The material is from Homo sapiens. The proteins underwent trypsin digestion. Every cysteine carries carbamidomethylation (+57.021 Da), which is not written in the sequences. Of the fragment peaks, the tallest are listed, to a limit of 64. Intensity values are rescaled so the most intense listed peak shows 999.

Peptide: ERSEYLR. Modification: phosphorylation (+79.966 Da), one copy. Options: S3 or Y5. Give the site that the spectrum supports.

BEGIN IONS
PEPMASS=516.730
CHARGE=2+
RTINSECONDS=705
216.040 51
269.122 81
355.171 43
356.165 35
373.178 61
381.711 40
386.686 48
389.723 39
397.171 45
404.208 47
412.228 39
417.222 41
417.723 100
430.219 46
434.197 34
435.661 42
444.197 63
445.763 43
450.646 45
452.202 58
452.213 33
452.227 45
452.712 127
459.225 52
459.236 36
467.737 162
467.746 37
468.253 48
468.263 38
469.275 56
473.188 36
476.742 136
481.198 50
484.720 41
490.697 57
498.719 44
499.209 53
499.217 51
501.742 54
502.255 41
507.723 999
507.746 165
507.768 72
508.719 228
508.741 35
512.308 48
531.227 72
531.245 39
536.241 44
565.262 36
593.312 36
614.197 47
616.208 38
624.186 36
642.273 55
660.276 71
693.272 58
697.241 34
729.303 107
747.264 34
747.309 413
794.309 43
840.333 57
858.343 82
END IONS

The site of modification is Y5; the peptide is ERSEY[Phospho]LR. What is seen for b3 at 373.178, y3 at 531.227 and y4 at 660.276 fits Y5 and does not fit S3.

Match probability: 0.99
Fragment matches: y3 (531.227), y4 (660.276), y5 (747.309), y6^2+ (452.213), b3 (373.178), b6 (858.343), y4-H2O (642.273), y5-H2O (729.303), b2-NH3 (269.122), b3-H2O (355.171), b6-H2O (840.333), precursor-H3PO4^2+ (467.737), precursor-H2O^2+ (507.723)